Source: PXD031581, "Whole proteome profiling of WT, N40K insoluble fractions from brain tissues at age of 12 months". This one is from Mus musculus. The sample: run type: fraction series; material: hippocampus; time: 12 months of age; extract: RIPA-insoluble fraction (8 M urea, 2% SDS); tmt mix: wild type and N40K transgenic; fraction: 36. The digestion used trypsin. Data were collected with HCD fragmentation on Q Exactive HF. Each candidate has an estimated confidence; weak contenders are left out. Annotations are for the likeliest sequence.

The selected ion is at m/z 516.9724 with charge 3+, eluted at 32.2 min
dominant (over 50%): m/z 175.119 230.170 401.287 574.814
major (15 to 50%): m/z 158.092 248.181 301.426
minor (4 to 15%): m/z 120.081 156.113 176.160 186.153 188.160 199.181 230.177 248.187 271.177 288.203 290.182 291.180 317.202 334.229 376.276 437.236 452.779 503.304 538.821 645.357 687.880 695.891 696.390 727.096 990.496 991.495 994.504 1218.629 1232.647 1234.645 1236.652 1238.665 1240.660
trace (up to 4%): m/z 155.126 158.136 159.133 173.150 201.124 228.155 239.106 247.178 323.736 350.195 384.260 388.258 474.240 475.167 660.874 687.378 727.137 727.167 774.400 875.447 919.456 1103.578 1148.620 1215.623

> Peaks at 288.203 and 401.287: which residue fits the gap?
Peak-to-peak difference 113.084; matches leucine or isoleucine (L/I), residue mass 113.084.

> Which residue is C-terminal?
Arginine, written R.

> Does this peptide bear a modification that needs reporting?
Yes, modified as follows: a TMT 6/10/11-plex tag on the N-terminus and a TMT 6/10/11-plex tag on K2.

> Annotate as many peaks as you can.
- y1 +R, 175.119
- y2 +L, 288.203
- y3 +I, 401.287
- y5 +ED, 645.357
- y6 +E, 774.400
- y7 +T, 875.447
- b1 +(+229.16)-S, 317.202
- b3(2+) +K(+229.16)T, 388.258
- b4(2+) +E, 452.779
- b6 +ED, 1148.620
- b6(2+), 574.814
- y1-NH3, 158.092
- y2-NH3, 271.177
- y3-NH3, 384.260
- TEED internal, 475.167
- intact tag, 230.170

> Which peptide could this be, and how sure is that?
(+229.16)-SK(+229.16)TEEDILR
Posterior probability: 0.99